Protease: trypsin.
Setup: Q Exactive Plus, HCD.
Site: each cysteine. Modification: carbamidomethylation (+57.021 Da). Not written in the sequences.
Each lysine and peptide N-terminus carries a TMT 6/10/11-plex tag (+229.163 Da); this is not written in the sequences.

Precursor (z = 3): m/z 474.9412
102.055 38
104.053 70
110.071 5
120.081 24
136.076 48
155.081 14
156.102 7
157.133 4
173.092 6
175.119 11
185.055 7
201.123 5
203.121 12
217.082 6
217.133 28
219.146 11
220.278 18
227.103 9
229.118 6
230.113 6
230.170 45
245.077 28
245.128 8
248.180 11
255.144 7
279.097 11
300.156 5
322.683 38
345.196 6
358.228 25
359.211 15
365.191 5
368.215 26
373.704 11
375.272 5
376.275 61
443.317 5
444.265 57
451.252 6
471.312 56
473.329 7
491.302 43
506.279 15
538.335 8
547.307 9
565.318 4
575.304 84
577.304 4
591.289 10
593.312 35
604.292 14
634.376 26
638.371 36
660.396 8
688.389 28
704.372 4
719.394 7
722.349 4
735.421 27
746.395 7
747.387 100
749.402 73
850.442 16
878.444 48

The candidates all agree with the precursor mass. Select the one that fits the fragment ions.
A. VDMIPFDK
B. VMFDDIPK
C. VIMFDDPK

Candidate A, VDMIPFDK.

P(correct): 99%
Ions assigned: y1 at 376.28, y2 at 491.30, y3 at 638.37, y4 at 735.42, y4²⁺ at 368.22, b2 at 444.27, b3 at 575.30, b4 at 688.39, y4-H2O²⁺ at 359.21, a3 at 547.31, a4 at 660.40, immonium M at 104.05, immonium F at 120.08, intact tag at 230.17